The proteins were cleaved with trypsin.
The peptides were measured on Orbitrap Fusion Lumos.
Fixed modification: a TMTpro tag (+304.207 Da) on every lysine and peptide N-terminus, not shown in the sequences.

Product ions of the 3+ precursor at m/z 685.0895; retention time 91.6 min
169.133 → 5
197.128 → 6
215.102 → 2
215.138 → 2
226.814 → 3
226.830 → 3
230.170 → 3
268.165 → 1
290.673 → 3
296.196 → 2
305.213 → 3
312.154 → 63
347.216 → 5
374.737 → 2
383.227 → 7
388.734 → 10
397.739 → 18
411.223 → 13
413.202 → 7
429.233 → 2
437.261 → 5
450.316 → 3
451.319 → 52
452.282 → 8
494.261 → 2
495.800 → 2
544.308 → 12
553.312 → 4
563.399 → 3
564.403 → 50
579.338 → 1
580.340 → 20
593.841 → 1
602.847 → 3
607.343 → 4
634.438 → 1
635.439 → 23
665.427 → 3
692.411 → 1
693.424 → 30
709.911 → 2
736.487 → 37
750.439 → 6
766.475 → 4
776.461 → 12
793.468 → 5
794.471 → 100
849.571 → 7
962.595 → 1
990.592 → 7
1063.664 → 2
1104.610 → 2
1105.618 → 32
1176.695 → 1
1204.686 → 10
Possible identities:
* FQLTPVDVITAIK - 0.99
Modifications: only the fixed ones
Theoretical neutral mass: 2052.2480 Da
Mass error: -0.7 ppm
Intensity explained: 81%
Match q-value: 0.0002
Measured neutral mass: 2052.247 Da
Stretches of unproven order: P5-V6
Peak annotations:
ion	m/z
y(1)	451.319
y(2)	564.403
y(3)	635.439
y(4)	736.487
y(5)	849.571
y(7)	1063.664
b(1)	452.282
b(2)	580.340
b(3)	693.424
b(4)	794.471
b(6)	990.592
b(7)	1105.618
b(8)	1204.686
b(4)-18	776.461
a(3)	665.427
a(4)	766.475
a(6)	962.595
a(8)	1176.695
int. PV-28	169.133
int. PV	197.128
int. VD	215.102
int. LT	215.138
int. PVD	312.154
int. PVDV	411.223
int. TPVD	413.202
int. DVIT	429.233
tag ion	305.213